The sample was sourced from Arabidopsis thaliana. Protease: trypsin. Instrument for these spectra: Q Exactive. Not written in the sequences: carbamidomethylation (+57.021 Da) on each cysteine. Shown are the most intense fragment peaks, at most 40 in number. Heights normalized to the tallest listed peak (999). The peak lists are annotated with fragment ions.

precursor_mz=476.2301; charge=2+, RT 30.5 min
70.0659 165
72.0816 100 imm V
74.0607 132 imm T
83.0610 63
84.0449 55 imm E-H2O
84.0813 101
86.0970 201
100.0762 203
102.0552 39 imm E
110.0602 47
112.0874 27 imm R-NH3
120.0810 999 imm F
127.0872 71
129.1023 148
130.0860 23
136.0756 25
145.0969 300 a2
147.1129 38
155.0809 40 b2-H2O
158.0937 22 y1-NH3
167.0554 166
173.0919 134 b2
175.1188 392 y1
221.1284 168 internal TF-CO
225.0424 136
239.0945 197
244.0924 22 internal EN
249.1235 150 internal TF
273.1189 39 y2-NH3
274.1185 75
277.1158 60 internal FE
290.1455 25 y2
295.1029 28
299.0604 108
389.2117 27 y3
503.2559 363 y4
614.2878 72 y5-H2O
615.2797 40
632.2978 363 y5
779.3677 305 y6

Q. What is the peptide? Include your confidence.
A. ATFENVDR
Confidence: 0.99

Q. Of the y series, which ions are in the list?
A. y1, y2, y3, y4, y5 and y6.

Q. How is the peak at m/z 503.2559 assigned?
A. The ion y4 accounts for m/z 503.2559: the last 4 residues (NVDR), charge 1+.

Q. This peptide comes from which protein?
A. Ras-related protein RABA1b (RABA1B, Q39222), residues 99 to 106; it is shared, with other genes numbering 1.